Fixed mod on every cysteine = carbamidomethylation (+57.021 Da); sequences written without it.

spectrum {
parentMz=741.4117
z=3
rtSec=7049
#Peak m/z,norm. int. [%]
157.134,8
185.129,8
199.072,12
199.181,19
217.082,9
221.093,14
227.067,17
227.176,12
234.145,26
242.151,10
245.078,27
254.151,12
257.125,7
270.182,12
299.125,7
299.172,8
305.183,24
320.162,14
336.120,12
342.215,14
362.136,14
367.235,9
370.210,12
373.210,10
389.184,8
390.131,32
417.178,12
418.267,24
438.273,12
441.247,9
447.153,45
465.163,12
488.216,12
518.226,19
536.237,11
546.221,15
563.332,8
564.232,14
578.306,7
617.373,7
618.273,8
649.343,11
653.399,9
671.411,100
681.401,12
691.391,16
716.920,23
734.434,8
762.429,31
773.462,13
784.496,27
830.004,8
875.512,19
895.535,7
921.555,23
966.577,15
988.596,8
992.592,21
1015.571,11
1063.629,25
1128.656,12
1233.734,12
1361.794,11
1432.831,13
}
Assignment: EDYGVIIAGAGLAAHLPGVIASK
ID confidence: secure
Mods: none | Formula: C101H164N26O30 | Monoisotopic mass: 2221.2107 Da | Precursor error: +1.2 ppm | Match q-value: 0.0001 | Protein's organism: Fusobacterium nucleatum | Order taken from the database: E1-D2, Y3-G4, G9-A10, G11-L12, P17-V19, S22-K23
Annotation:
int IA-CO: 157.134
int IA: 185.129
int II-CO: 199.181
a(2): 217.082
int YG: 221.093
b(2)-H2O: 227.067
int II: 227.176
y(2): 234.145
int IAG: 242.151
b(2): 245.078
int PGV: 254.151
int AGAG: 257.125
int GVI: 270.182
int GAGL: 299.172
y(3): 305.183
int YGV: 320.162
int DYG: 336.120
int LPGV: 367.235
b(3)-H2O: 390.131
y(4): 418.267
int PGVIA: 438.273
b(4)-H2O: 447.153
b(4): 465.163
a(5): 536.237
b(5)-H2O: 546.221
b(5): 564.232
y(13) 2+: 617.373
y(7)-H2O: 653.399
y(7): 671.411
y(15) 2+: 681.401
y(16) 2+: 716.920
y(17) 2+: 773.462
y(8): 784.496
y(18) 2+: 830.004
y(9): 921.555
y(10): 992.592
y(11): 1063.629
y(13): 1233.734
y(15): 1361.794
y(16): 1432.831

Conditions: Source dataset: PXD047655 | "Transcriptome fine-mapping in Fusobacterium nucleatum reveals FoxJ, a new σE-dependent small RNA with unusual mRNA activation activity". Sample from Fusobacterium nucleatum subsp. nucleatum ATCC 23726. Recorded for this sample: strain: ATCC 23726; material: cells; genome: NZ_CP028109.1. Proteins were cut into peptides with trypsin. Instrument used: Orbitrap Fusion. Fragmentation used: HCD.